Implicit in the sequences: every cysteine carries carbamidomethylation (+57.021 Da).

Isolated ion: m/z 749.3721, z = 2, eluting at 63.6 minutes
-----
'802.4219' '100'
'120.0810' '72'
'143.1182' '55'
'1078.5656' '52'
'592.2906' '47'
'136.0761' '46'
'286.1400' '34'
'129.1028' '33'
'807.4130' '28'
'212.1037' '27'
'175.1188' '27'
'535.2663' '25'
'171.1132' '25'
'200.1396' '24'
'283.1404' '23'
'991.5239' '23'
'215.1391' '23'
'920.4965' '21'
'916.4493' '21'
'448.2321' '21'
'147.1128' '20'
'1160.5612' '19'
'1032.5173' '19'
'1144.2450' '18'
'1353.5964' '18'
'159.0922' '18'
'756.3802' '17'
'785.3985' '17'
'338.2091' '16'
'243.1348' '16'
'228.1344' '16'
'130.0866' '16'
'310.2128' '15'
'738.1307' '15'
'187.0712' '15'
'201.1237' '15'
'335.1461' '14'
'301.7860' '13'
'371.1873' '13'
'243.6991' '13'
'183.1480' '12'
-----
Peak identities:
175.1188	y1 +R
335.1461	y2 +C
448.2321	y3 +L
535.2663	y4 +S
592.2906	y5 +G
802.4219	y7 +PL
916.4493	y8 +N
338.2091	b3 +(pyro)-QII
785.3985	y7-NH3
1032.5173	b10-H2O
310.2128	a3
Call: (pyro)-QIIEDNPLGSLCR
How sure: 99%
Molecular formula: C63H104N18O22S
Calculated mass: 1496.7293 Da
Precursor mass error: +0.2 ppm
Share of listed intensity explained: 30%
Backbone bonds with an ion: 8 of 12
Protein: 1-phosphatidylinositol 4,5-bisphosphate phosphodiesterase gamma-2 (PLCG2, P16885)
Location: 838-850
Measured neutral mass: 1496.730 Da
Probably mixed in: VADALTNAVAHVDDMPNALSALSDLHAHK, 4+, precursor 749.88. Ions: y1 147.1128, b2 171.1132, b3 286.1400, y7 807.4130, y8 920.4965, y9 991.5239, y10 1078.5656

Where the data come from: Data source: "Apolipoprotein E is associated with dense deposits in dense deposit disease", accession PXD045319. Sampled organism(s): Homo sapiens. The sample: material: laser-microdissected glomeruli (FFPE kidney biopsy). Protease: trypsin.